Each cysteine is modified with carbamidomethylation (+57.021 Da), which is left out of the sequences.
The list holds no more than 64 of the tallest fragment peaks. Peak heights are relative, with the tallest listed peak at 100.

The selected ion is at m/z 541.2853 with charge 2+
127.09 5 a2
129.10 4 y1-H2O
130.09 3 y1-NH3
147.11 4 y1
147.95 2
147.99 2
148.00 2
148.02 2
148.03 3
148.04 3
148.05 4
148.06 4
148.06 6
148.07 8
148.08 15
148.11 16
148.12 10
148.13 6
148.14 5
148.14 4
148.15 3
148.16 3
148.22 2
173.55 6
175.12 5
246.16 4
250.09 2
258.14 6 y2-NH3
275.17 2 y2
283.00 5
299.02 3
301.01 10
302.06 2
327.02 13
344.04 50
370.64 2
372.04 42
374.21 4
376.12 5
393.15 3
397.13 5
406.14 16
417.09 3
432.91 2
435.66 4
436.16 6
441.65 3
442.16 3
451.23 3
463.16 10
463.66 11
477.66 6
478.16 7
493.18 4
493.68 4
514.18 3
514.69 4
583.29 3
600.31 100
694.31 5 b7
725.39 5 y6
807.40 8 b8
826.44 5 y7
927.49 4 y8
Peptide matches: {"GPTTHEAIQK": "very likely"}
Chemical formula: C46H76N14O16
Intensity explained: 10%
Backbone bonds with an ion: 6 of 9
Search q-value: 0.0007

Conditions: Digestion was done with trypsin. Acquisition instrument: Orbitrap Fusion.